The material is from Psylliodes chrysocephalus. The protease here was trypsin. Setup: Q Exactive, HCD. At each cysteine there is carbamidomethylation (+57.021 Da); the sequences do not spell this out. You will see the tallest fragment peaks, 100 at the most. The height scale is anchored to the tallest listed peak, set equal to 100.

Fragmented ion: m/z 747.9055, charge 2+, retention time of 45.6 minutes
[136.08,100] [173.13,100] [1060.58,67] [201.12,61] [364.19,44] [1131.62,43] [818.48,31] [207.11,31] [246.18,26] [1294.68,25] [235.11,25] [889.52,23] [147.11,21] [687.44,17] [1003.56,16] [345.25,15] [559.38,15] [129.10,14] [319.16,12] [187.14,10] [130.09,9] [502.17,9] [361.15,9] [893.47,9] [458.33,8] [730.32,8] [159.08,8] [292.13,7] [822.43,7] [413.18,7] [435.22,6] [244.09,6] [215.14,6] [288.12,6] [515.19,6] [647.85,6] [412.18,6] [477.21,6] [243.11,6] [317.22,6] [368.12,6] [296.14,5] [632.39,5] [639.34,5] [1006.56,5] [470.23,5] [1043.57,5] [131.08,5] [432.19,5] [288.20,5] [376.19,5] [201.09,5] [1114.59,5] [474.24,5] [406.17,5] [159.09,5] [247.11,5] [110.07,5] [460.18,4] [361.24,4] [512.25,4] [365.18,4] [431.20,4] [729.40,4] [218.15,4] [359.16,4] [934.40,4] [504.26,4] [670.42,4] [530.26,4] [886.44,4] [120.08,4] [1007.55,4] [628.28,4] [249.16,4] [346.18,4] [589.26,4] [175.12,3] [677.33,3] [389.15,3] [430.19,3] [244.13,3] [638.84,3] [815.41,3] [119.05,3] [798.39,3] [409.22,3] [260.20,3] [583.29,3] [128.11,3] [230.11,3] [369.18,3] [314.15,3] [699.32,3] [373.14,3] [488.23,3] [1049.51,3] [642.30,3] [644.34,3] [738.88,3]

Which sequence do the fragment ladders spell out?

Charge 2+ and m/z 747.9055 put the neutral mass of the precursor at 1493.796 Da.

y series, read from the C-terminus, starting from water plus a proton (19.018):
y1 147.11: +128.09 = K
y2 246.18: +99.07 = V
y3 345.25: +99.07 = V
y4 458.33: +113.08 = L/I
y5 559.38: +101.05 = T
y6 687.44: +128.06 = Q
y7 818.48: +131.04 = M
y8 889.52: +71.04 = A
y9 1003.56: +114.04 = N
y10 1060.58: +57.02 = G
y11 1131.62: +71.04 = A
y12 1294.68: +163.06 = Y
Last y -> MH+ (whole peptide): 200.12 = a gap that may be L/I + S, or T + V (this step gives no order)

b series, reading in from the N-terminus, initial value a proton (1.007):
b2 201.12: +200.11 = a gap that may be L/I + S, or T + V (this step gives no order)
b3 364.19: +163.07 = Y
b4 435.22: +71.03 = A
b? 677.33: +242.11 = a gap that may be E + L/I, or N + Q (this step gives no order)

Result: [200.11]YAGNAMQTLVVK, incomplete where a mass is shown. Mass does not tell L from I, so L stands for either.

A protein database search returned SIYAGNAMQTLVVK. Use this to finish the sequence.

Gap 200.11 -> SI (200.116)
Its calculated mass is 1493.791 Da, and the precursor gives 1493.796.

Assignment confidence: 99%
Labelled peaks:
147.11 y1+
246.18 y2+
345.25 y3+
458.33 y4+
559.38 y5+
687.44 y6+
818.48 y7+
889.52 y8+
1003.56 y9+
1060.58 y10+
1131.62 y11+
1294.68 y12+
647.85 y12++
201.12 b2+
364.19 b3+
435.22 b4+
677.33 b7+
129.10 y1-H2O+
130.09 y1-NH3+
1043.57 y10-NH3+
1114.59 y11-NH3+
638.84 y12-H2O++
639.34 y12-NH3++
346.18 b3-H2O+
589.26 b6-NH3+
173.13 a2+
187.14 internal-TL-CO
207.11 internal-YA-CO
215.14 internal-TL
230.11 internal-QT
235.11 internal-YA
243.11 internal-AGN
292.13 internal-YAG
314.15 internal-AGNA
361.15 internal-MQT
406.17 internal-YAGN
474.24 internal-MQTL
136.08 imm Y
Likely also present: SAEAELAYELQAAK/2 at m/z 747.37, with b2+ 159.08, y2+ 218.15, b3+ 288.12, b4+ 359.16, y7+ 822.43, y8+ 893.47